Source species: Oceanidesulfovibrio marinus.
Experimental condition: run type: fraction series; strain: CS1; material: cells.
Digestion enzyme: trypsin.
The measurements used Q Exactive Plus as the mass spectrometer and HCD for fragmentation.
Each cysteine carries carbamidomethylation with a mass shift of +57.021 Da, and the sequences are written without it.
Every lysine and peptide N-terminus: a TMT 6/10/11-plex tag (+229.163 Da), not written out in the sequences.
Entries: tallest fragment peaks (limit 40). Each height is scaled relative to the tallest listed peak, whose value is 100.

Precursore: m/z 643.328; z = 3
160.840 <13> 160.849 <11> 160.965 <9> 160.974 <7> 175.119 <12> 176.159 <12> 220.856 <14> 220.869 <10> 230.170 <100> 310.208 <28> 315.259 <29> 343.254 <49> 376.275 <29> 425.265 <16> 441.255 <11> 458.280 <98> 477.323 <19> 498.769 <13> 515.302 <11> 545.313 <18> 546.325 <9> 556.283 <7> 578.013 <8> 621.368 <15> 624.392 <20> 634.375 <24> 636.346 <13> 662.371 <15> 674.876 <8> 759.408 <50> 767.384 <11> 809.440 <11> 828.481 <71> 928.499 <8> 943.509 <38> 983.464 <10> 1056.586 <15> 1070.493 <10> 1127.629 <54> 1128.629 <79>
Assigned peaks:
175.119 y1
636.346 y5
767.384 y6
983.464 y8
1070.493 y9
343.254 b1
545.313 b3
759.408 b5
315.259 a1
230.170 whole tag
Best match: ISDVDVSSEMTNFVR [confident]
Theoretical neutral mass: 1926.9560 Da
Intensity explained: 31%
Backbone bonds with an ion: 8 of 14
Precursor neutral mass: 1926.962 Da
Stretches of unproven order: S2-D3, V4-D5, S8-E9, T11-V14